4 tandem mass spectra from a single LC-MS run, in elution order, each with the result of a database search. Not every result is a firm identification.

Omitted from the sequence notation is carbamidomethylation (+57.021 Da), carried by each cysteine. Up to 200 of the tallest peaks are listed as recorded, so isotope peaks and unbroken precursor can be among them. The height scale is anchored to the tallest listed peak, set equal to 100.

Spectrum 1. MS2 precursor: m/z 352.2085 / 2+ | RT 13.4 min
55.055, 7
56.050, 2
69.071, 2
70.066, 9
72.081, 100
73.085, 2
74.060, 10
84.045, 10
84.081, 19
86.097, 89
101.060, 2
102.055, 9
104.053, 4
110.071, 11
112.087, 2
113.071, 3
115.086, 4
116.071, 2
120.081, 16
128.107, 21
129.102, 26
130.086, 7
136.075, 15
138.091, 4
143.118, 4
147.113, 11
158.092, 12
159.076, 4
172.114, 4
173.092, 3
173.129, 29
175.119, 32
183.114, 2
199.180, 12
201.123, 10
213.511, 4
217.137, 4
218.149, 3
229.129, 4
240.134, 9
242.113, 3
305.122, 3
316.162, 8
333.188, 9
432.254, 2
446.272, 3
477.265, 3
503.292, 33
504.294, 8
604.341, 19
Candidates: {"VTGISAR": 0.90}
Peak labels: imm. V (72.081) | imm. V M+1 (73.085) | imm. T (74.060) | imm. L/I (86.097) | imm. R-NH3 (112.087) | y1-NH3 (158.092) | internal-TG (159.076) | a2 (173.129) | y1 (175.119) | b2-H2O (183.114) | b2 (201.123) | y2-NH3 (229.129) | b3-H2O (240.134) | y3-NH3 (316.162) | y3 (333.188) | y4 (446.272) | y5 (503.292) | y5 M+1 (504.294) | y6 (604.341)

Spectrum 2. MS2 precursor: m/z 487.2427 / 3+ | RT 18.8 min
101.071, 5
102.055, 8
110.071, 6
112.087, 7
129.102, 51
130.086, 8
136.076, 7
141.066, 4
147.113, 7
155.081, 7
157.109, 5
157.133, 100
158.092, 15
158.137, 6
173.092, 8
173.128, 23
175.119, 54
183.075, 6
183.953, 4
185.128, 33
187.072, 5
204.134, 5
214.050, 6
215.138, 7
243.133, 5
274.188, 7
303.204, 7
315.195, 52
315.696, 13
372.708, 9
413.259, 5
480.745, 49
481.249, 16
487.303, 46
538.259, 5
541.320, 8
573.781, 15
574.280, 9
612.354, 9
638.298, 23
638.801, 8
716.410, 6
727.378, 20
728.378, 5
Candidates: no reliable match

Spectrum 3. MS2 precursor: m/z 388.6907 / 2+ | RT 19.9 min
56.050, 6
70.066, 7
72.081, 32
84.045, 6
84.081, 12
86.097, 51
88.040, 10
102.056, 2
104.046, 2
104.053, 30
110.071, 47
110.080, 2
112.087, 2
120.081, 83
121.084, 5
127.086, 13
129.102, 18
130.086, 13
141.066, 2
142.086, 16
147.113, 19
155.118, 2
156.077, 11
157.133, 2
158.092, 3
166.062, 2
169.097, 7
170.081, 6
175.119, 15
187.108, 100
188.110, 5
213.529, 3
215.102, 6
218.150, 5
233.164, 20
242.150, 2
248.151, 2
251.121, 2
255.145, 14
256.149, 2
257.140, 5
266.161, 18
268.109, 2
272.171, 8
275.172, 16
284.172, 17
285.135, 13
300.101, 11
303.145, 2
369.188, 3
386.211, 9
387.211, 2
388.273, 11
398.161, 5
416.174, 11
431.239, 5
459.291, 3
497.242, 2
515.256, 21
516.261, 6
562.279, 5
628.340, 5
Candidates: no reliable match

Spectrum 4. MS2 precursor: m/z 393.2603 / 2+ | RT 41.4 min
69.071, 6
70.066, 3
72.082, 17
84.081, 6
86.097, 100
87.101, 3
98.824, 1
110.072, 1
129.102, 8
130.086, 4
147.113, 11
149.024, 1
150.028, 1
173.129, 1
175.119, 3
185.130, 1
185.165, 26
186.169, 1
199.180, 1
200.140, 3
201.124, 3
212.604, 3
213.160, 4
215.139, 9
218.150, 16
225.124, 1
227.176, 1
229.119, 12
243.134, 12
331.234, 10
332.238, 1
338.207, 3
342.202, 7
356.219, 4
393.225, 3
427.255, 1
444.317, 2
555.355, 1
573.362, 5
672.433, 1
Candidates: {"ELIVIAK": 0.75, "something else": 0.25}
Peak labels: imm. V (72.082) | imm. K-NH3 (84.081) | imm. L/I (86.097) | imm. L/I M+1 (87.101) | y1-H2O (129.102) | y1-NH3 (130.086) | y1 (147.113) | internal-IA (185.130) | internal-IV-CO (185.165) | internal-IV-CO M+1 (186.169) | internal-LI-CO (199.180) | y2-H2O (200.140) | y2-NH3 (201.124) | internal-IV (213.160) | a2 (215.139) | y2 (218.150) | b2-H2O (225.124) | internal-LI (227.176) | b2 (243.134) | y3 (331.234) | y3 M+1 (332.238) | b3-H2O (338.207) | b3 (356.219)

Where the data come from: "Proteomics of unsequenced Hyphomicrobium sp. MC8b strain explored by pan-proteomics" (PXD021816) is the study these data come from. The sample comes from Hyphomicrobium sp. MC8b. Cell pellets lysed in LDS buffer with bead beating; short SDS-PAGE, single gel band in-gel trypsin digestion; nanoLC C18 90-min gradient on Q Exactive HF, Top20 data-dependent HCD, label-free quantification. The sample: strain: MC8b; material: cells; medium: mineral minimal medium; time: exponential phase; genome: PRJEB40967. The peptides result from digestion with trypsin. The mass spectrometer was Q Exactive HF.